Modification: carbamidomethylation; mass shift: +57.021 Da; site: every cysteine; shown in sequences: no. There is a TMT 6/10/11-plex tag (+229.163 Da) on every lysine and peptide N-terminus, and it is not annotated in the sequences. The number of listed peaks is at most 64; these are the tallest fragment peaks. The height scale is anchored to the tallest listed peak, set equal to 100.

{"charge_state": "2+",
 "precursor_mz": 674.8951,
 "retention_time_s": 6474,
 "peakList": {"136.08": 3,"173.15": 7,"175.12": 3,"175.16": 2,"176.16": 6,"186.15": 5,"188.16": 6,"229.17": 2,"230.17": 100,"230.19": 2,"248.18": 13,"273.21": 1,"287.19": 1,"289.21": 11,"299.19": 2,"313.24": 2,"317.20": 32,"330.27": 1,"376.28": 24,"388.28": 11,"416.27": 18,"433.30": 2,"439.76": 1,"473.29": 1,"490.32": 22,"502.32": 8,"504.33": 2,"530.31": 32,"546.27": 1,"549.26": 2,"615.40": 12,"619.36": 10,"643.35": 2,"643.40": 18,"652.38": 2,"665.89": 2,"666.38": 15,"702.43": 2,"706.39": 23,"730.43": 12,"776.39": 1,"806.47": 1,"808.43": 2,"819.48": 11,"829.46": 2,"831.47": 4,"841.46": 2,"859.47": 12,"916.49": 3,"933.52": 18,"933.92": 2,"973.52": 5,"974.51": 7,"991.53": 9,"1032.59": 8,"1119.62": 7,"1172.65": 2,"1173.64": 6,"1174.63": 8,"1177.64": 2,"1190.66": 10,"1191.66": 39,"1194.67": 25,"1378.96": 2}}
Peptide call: SVNLSENK
Chance of being right: 0.99
Elemental formula: C52[13C]8H103N13[15N]2O19 | Error: -0.5 ppm | Backbone bonds with an ion: 7 of 7 | From protein: Trafficking protein particle complex subunit 8 (TRAPPC8, Q9Y2L5) | Position in protein: 1137-1144 | Precursor neutral mass: 1347.776 Da | Order not fixed by the main ion series: none
Fragment ions: 230.17 (cleaved tag); 317.20 (b1); 530.31 (b3); 376.28 (y1); 706.39 (y4); 490.32 (y2); 416.27 (b2); 933.52 (y6); 643.40 (b4); 666.38 (precursor-NH3++); 615.40 (a4); 859.47 (b6); 730.43 (b5); 388.28 (a2); 819.48 (y5); 289.21 (a1); 619.36 (y3); 1032.59 (y7); 502.32 (a3); 973.52 (b7); 831.47 (a6); 916.49 (y6-NH3); 702.43 (a5); 665.89 (precursor-H2O++); 841.46 (b6-H2O); 473.29 (y2-NH3)

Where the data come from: The specimen is from Homo sapiens. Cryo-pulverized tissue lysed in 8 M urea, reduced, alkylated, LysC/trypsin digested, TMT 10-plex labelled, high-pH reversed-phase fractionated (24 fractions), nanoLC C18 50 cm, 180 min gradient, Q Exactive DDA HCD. Sample details: material: lung tissue; clinical group: never-smoker lung adenocarcinoma without EGFR or ALK alteration; extract: tryptic peptides, high-pH reversed-phase fraction, global proteome; fraction: 20. Protease used: trypsin. Which instrument and fragmentation? Q Exactive and HCD.